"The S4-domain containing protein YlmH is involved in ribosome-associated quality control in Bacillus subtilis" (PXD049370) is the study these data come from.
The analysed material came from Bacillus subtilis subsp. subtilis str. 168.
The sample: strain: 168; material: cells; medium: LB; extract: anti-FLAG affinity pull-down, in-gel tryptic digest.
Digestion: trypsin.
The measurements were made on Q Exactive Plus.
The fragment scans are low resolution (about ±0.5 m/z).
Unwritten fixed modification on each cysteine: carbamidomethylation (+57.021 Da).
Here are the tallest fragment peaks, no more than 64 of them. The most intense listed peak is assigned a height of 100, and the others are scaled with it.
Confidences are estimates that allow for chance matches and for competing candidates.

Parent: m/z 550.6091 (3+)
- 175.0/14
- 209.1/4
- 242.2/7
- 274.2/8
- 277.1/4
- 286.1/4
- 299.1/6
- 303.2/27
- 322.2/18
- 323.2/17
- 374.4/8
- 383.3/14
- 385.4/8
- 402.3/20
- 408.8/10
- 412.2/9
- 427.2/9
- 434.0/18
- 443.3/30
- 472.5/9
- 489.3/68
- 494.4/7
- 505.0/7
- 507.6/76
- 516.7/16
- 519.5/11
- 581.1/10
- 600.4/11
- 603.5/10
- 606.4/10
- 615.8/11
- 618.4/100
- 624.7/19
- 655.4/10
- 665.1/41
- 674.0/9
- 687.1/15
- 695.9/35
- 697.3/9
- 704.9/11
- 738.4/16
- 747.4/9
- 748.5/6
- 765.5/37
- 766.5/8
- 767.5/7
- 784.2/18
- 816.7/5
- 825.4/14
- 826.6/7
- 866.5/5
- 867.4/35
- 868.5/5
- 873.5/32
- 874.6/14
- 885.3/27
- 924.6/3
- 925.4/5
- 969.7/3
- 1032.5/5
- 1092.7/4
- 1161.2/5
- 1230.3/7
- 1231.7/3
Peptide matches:
1. IQNALDETFESVQR [very high]
Modified residues: none | Intensity explained: 73% | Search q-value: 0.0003 | Species: Bacillus subtilis | Order taken from the database: I1-Q2, N3-A4, L5-D6
Interpreted peaks:
- 618.4: y5
- 507.6: b9-H2O++
- 489.3: y4
- 665.1: b12-H2O++
- 765.5: y6
- 695.9: y12-H2O++
- 867.4: b8-H2O
- 443.3: b8++
- 303.2: y2
- 885.3: b8
- 402.3: y3
- 624.7: b11++
- 434.0: y7++
- 784.2: b7
- 738.4: b13++
- 516.7: b9++
- 175.0: y1
- 383.3: y6++
- 704.9: y12++
- 600.4: y5-H2O
- 615.8: b11-H2O++
- 655.4: b6
- 581.1: b10++
- 603.5: y10-H2O++
- 747.4: y6-H2O
- 427.2: b4
- 766.5: y6 iso1
- 385.4: y3-NH3
- 242.2: b2
- 866.5: y7
- 1032.5: b9
- 868.5: b8-H2O iso1
- 286.1: y2-NH3